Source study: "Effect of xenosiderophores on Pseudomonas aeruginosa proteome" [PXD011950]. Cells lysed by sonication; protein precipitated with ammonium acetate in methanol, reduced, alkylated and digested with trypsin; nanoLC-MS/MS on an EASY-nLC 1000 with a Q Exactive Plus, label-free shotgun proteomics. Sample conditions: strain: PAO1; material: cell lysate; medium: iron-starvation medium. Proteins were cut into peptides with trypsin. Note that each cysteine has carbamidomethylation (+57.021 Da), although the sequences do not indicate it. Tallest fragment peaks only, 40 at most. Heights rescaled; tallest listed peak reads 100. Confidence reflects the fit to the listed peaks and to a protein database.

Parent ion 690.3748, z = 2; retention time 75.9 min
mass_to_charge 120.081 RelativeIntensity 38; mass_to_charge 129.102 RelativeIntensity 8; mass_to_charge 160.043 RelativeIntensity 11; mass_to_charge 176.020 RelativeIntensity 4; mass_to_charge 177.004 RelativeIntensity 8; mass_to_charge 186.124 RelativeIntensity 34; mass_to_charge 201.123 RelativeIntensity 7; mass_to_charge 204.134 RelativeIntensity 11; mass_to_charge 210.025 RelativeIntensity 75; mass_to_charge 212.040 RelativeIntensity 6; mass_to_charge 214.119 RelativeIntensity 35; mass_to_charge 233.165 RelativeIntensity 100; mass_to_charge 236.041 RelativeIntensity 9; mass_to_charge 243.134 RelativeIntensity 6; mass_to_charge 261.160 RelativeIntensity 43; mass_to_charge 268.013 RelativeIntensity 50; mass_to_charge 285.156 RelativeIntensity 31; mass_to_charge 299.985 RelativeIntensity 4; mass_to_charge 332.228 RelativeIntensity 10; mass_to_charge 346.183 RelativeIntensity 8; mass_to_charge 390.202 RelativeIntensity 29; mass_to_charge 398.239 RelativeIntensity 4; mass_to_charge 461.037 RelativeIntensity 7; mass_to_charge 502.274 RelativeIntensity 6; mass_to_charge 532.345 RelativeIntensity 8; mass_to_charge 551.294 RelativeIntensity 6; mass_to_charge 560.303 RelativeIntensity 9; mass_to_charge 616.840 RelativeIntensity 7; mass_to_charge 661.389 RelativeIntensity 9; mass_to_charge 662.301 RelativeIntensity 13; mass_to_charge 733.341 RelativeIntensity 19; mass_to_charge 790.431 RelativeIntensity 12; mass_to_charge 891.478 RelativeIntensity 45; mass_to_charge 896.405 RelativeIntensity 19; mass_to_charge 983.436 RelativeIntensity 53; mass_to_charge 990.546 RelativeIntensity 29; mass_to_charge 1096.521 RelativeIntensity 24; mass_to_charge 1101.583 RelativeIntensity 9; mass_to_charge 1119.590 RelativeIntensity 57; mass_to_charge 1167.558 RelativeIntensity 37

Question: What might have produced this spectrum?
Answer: FIEVTEESLKGK (99%)

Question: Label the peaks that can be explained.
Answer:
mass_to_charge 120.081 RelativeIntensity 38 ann immonium F; mass_to_charge 129.102 RelativeIntensity 8 ann y1-H2O; mass_to_charge 160.043 RelativeIntensity 11 ann unknown; mass_to_charge 176.020 RelativeIntensity 4 ann unknown; mass_to_charge 177.004 RelativeIntensity 8 ann unknown; mass_to_charge 186.124 RelativeIntensity 34 ann y2-H2O; mass_to_charge 201.123 RelativeIntensity 7 ann internal VT; mass_to_charge 204.134 RelativeIntensity 11 ann y2; mass_to_charge 210.025 RelativeIntensity 75 ann unknown; mass_to_charge 212.040 RelativeIntensity 6 ann unknown; mass_to_charge 214.119 RelativeIntensity 35 ann unknown; mass_to_charge 233.165 RelativeIntensity 100 ann a2; mass_to_charge 236.041 RelativeIntensity 9 ann unknown; mass_to_charge 243.134 RelativeIntensity 6 ann internal IE; mass_to_charge 261.160 RelativeIntensity 43 ann b2; mass_to_charge 268.013 RelativeIntensity 50 ann unknown; mass_to_charge 285.156 RelativeIntensity 31 ann unknown; mass_to_charge 299.985 RelativeIntensity 4 ann unknown; mass_to_charge 332.228 RelativeIntensity 10 ann y3; mass_to_charge 346.183 RelativeIntensity 8 ann unknown; mass_to_charge 390.202 RelativeIntensity 29 ann b3; mass_to_charge 398.239 RelativeIntensity 4 ann unknown; mass_to_charge 461.037 RelativeIntensity 7 ann unknown; mass_to_charge 502.274 RelativeIntensity 6 ann unknown; mass_to_charge 532.345 RelativeIntensity 8 ann y5; mass_to_charge 551.294 RelativeIntensity 6 ann y10-H2O²⁺; mass_to_charge 560.303 RelativeIntensity 9 ann y10²⁺; mass_to_charge 616.840 RelativeIntensity 7 ann y11²⁺; mass_to_charge 661.389 RelativeIntensity 9 ann y6; mass_to_charge 662.301 RelativeIntensity 13 ann unknown; mass_to_charge 733.341 RelativeIntensity 19 ann unknown; mass_to_charge 790.431 RelativeIntensity 12 ann y7; mass_to_charge 891.478 RelativeIntensity 45 ann y8; mass_to_charge 896.405 RelativeIntensity 19 ann unknown; mass_to_charge 983.436 RelativeIntensity 53 ann unknown; mass_to_charge 990.546 RelativeIntensity 29 ann y9; mass_to_charge 1096.521 RelativeIntensity 24 ann unknown; mass_to_charge 1101.583 RelativeIntensity 9 ann y10-H2O; mass_to_charge 1119.590 RelativeIntensity 57 ann y10; mass_to_charge 1167.558 RelativeIntensity 37 ann unknown
Apparently also in the isolation window: NVALSYACGVGGGR [z=2] - b2 (214.119), b3 (285.156), y4 (346.183), b4 (398.239), y6 (502.274), y7 (662.301), y8 (733.341), y9 (896.405), y10 (983.436), y11 (1096.521), y12 (1167.558)